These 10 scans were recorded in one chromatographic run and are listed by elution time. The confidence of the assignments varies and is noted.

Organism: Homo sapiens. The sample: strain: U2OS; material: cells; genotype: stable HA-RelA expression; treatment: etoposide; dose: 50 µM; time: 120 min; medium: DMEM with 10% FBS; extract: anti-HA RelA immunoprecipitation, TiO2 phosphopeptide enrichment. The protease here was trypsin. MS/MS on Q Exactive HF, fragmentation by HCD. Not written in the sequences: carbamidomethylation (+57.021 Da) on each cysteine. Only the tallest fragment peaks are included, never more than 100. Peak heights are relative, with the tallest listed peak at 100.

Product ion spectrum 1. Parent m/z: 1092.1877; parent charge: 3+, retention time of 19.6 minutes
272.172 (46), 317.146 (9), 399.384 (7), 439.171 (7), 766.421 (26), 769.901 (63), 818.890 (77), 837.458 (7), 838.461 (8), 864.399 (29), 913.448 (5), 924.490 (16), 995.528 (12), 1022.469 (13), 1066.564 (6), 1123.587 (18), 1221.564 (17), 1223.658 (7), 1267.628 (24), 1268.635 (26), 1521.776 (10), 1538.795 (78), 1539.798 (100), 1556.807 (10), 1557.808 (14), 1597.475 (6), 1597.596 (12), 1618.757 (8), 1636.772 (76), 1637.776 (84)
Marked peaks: y_2 +PR at 272.17; y_3 +S[Phospho] at 439.17; b_13 at 1636.77; b_13++ at 818.89; y_15-H3PO4 at 1538.80; y_15-H3PO4++ at 769.90; b_13-H2O at 1618.76; y_15-H3PO4 isotope at 1539.80; b_13 isotope at 1637.78
Ranking: {"MSTRLLCWMALCLLGAELSEAEVAQS[Phospho]PR selected as M+2": "unlikely"}

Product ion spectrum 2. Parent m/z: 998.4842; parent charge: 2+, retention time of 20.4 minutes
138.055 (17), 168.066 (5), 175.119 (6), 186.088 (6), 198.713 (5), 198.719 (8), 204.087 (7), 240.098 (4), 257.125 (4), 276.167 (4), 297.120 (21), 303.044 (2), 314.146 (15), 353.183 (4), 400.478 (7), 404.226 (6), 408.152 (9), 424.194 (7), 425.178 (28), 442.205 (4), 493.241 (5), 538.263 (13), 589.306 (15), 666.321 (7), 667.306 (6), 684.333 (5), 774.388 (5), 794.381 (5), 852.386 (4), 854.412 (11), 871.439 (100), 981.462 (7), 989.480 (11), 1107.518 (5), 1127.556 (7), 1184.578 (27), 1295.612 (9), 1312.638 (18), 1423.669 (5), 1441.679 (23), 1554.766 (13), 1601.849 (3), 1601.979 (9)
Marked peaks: y_1 +R at 175.12; y_9 at 1127.56; y_12 +QDA at 1441.68; y_13 +L at 1554.77; b_2 +QQ at 257.13; b_4 +QG at 442.21; y_11-H2O at 1295.61; y_12-H2O at 1423.67; b_2-NH3 at 240.10; b_4-H2O at 424.19; b_4-NH3 at 425.18; b_5-NH3 at 538.26; b_6-NH3 at 666.32; b_8-NH3 at 852.39; parent-H2O++ at 989.48; internal QQG at 314.15
Ranking: {"QQQGLQDAAFS[Phospho]NLSPRR": "unlikely", "GAQKGSGSPTHSLSQKS[Phospho]TR selected as M+2": "unlikely", "GAQKGSGSPTHSLS[Phospho]QKSTR selected as M+2": "unlikely", "GAQKGSGSPTHS[Phospho]LSQKSTR selected as M+2": "unlikely"}

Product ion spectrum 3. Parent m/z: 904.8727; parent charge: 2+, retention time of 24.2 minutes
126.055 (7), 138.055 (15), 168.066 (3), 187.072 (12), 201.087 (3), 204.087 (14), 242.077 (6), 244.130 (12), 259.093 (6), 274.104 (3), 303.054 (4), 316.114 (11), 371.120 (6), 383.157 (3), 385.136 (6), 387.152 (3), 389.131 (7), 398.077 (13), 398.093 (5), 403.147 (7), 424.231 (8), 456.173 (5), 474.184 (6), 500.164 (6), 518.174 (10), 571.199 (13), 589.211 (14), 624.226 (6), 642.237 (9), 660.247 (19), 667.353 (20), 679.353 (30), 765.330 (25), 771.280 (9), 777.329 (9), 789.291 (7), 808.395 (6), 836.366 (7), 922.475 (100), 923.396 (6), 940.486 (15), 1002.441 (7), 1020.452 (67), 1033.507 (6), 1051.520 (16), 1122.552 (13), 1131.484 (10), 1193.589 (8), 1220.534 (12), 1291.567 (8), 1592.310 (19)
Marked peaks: y_2 +PQ at 244.13; y_6 at 765.33; y_7 +A at 836.37; y_8 +S at 923.40; y_9 +P at 1020.45; y_11 +AE at 1220.53; y_12 +A at 1291.57; b_4 at 389.13; b_5 +E at 518.17; b_6 +A at 589.21; b_7 +A at 660.25; b_8 +E at 789.29; y_6-H3PO4 at 667.35; y_9-H3PO4 at 922.48; y_9-H2O at 1002.44; y_10-H3PO4 at 1051.52; y_10-H2O at 1131.48; y_11-H3PO4 at 1122.55; y_12-H3PO4 at 1193.59; b_3-H2O at 242.08; b_4-H2O at 371.12; b_5-H2O at 500.16; b_6-H2O at 571.20; b_7-H2O at 642.24; b_8-H2O at 771.28; internal GE at 187.07; internal EA at 201.09; internal EE at 259.09; internal SGE at 274.10; internal GEE at 316.11; internal GEEA at 387.15; internal SGEE at 403.15
Ranking: {"DSGEEAAEPSAPSRT[Phospho]PQ": "likely", "DSGEEAAEPSAPS[Phospho]RTPQ": "unlikely"}

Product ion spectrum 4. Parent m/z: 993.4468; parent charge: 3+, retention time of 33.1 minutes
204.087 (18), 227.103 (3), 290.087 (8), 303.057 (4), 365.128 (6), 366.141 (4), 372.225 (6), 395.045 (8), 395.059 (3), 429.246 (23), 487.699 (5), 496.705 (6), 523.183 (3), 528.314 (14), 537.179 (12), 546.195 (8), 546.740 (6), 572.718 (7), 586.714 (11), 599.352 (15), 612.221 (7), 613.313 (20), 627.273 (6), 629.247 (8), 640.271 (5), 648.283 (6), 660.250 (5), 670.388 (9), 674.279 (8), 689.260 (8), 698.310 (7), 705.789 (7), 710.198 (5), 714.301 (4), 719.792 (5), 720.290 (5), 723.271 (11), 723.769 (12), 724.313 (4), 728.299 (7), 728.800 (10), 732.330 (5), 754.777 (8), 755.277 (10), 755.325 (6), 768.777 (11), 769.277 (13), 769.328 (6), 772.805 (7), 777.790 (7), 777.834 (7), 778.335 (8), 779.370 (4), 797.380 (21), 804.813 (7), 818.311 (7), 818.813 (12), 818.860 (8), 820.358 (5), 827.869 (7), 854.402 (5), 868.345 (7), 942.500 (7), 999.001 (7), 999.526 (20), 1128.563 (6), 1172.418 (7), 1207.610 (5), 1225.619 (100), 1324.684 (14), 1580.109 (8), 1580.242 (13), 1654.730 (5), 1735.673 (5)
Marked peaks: y_3 +PQK at 372.23; y_4 +G at 429.25; y_5 +V at 528.31; y_6 +A at 599.35; y_7 +A at 670.39; y_10 +GSQ at 942.50; y_11 +G at 999.53; y_12 +E at 1128.56; y_13 +P at 1225.62; y_13++ at 613.31; y_14 +V at 1324.68; y_13-H2O at 1207.61; b_5-H3PO4 at 629.25; b_5-NH3 at 710.20; b_8-H3PO4++ at 496.71; b_8-NH3++ at 537.18; b_9-NH3 at 1172.42; b_9-NH3++ at 586.71; b_10-NH3++ at 660.25; b_11-H3PO4++ at 648.28; b_12-H3PO4++ at 728.30; b_12-NH3++ at 768.78; b_13-H3PO4++ at 777.83; b_13-NH3++ at 818.31; internal PE at 227.10; internal FGC at 365.13; b_12-H3PO4++ isotope at 728.80; b_12-NH3++ isotope at 769.28; b_13-H3PO4++ isotope at 778.34; b_13-NH3++ isotope at 818.81
Ranking: {"QDCRS[Phospho]PHEVFGCVVPEGGSQAAVGPQK selected as M+2": "confident"}
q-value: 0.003

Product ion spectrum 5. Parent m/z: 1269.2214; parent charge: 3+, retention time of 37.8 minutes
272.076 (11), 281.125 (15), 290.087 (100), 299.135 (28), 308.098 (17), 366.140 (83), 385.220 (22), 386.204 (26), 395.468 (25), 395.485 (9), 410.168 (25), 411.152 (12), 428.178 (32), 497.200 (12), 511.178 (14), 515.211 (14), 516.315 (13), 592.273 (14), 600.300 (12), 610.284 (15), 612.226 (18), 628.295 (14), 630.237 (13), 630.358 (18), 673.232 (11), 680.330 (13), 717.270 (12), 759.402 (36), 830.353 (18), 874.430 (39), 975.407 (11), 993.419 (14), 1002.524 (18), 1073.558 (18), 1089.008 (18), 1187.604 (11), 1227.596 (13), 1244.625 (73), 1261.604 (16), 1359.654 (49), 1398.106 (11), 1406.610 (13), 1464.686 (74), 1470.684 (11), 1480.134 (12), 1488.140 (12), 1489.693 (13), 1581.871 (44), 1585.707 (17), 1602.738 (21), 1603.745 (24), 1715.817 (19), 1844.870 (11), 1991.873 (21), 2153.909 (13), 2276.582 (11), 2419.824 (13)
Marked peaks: y_4 at 516.32; y_5 +N at 630.36; y_6 +E at 759.40; y_7 +D at 874.43; y_8 +K at 1002.52; y_9 +A at 1073.56; y_10 +N at 1187.60; y_11 +G at 1244.63; y_12 +N[Deamidated] at 1359.65; y_12++ at 680.33; y_14 +NE at 1602.74; y_15 +L at 1715.82; y_16 +E at 1844.87; y_19++ +GFQ at 1089.01; y_24++ at 1406.61; y_25++ +Y at 1488.14; b_6 at 630.24; b_7 +S at 717.27; b_8 +L at 830.35; b_9 +Y at 993.42; y_3-H2O at 385.22; y_3-NH3 at 386.20; y_11-NH3 at 1227.60; y_13-H2O at 1470.68; y_14-NH3 at 1585.71; y_24-NH3++ at 1398.11; b_6-H2O at 612.23; b_9-H2O at 975.41; internal PNS-H2O at 281.13; internal PNS at 299.14; internal PNSE at 428.18; internal PNSES at 515.21; internal PNSESL at 628.30; y_14 isotope at 1603.75
Ranking: {"SDPNSESLYFEDEDGFQELNEN[Deamidated]GNAKDENIQQK selected as M+1": "probable"}

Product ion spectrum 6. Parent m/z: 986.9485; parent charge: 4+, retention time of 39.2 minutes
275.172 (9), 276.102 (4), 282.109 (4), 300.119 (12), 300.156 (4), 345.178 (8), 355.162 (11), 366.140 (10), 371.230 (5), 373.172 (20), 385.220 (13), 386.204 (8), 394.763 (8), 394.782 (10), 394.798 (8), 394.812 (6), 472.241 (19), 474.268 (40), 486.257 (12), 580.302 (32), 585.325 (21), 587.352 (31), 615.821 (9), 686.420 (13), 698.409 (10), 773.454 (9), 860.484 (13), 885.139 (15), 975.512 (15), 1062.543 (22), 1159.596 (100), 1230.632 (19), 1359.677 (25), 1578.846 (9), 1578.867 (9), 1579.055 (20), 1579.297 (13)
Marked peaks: y_2 +QK at 275.17; y_4 +AQ at 474.27; y_5 +I at 587.35; y_6 +V at 686.42; y_7 +S at 773.45; y_8 +S at 860.48; y_9 +D at 975.51; y_10 +S at 1062.54; y_11 +P at 1159.60; y_11++ at 580.30; y_12 +A at 1230.63; y_12++ at 615.82; y_13 +E at 1359.68; b_4 at 373.17; b_5 +V at 472.24; b_6 +I at 585.33; b_7 +L at 698.41; y_3-H2O at 385.22; y_3-NH3 at 386.20; b_4-H2O at 355.16; a_4 at 345.18; internal M[Oxidation]Q at 276.10; internal PSD-H2O at 282.11; internal PSD at 300.12; internal GEL at 300.16; internal ELK at 371.23; internal ELKD at 486.26
Ranking: {"VDTGVILEEGELKDDGEDS[Phospho]EM[Oxidation]QVEAPSDSSVIAQQK selected as M+1": "probable"}
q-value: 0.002

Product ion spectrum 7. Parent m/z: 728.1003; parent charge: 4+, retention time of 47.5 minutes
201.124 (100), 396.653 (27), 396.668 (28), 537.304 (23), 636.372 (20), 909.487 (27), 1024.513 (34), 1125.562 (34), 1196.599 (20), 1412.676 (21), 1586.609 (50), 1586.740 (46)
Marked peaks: y_4 at 537.30; y_5 +V at 636.37; y_7 +CL at 909.49; y_8 +D at 1024.51; y_9 +T at 1125.56; y_10 +A at 1196.60; y_12 +SE at 1412.68; a_2 at 201.12
Ranking: {"DLNES[Phospho]PVKSFVSISEATDCLVDFKK selected as M+1": "possible", "DLNESPVKS[Phospho]FVSISEATDCLVDFKK selected as M+1": "unlikely", "DLNESPVKSFVS[Phospho]ISEATDCLVDFKK selected as M+1": "unlikely"}

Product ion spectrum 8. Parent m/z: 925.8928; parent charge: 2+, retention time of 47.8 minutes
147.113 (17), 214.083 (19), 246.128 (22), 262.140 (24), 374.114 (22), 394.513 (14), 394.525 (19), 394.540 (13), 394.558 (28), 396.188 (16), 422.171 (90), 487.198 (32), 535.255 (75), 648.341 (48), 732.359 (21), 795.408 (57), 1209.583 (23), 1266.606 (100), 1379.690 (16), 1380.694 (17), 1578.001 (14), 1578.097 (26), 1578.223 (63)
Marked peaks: y_1 +K at 147.11; y_2 +D at 262.14; y_3 +C at 422.17; y_4 +L at 535.26; y_5 +L at 648.34; y_6 +F at 795.41; y_10 at 1209.58; y_11 +G at 1266.61; y_12 +L at 1379.69; b_3-H3PO4 at 214.08; b_4-H3PO4 at 374.11; b_5-H3PO4 at 487.20; y_12 isotope at 1380.69
Ranking: {"SGS[Phospho]CLGGDEIFLLCDK": "likely", "S[Phospho]GSCLGGDEIFLLCDK": "unlikely"}

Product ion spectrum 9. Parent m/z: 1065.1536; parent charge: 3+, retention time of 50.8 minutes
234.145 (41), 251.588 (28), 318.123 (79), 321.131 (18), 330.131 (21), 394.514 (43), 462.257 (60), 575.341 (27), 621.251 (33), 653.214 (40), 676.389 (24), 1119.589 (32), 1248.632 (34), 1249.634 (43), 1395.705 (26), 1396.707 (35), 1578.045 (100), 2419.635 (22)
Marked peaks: y_2 +SK at 234.15; y_4 +VE at 462.26; y_5 +I at 575.34; y_6 +T at 676.39; y_10 at 1119.59; y_11 +E at 1248.63; y_12 +F at 1395.71; y_11 isotope at 1249.63; y_12 isotope at 1396.71
Ranking: {"LTEPSYLEDS[Phospho]PEENLFETNDLTIVESK selected as M+1": "possible", "LTEPSY[Phospho]LEDSPEENLFETNDLTIVESK selected as M+1": "unlikely", "LTEPS[Phospho]YLEDSPEENLFETNDLTIVESK selected as M+1": "unlikely", "LT[Phospho]EPSYLEDSPEENLFETNDLTIVESK selected as M+1": "unlikely"}

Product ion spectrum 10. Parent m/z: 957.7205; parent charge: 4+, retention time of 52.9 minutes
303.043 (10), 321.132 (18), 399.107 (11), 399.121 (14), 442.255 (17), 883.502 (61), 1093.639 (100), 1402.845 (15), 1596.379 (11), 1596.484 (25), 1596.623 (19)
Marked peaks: y_8 at 883.50; y_8++ at 442.26; y_10 +PL at 1093.64; y_13 +PVL at 1402.85
Ranking: {"VSEPGTSSQQSDEILSES[Phospho]PSPSDPVLPLPALIQEGR selected as M+1": "unlikely", "VSEPGTSSQQSDEILSESPS[Phospho]PSDPVLPLPALIQEGR selected as M+1": "unlikely"}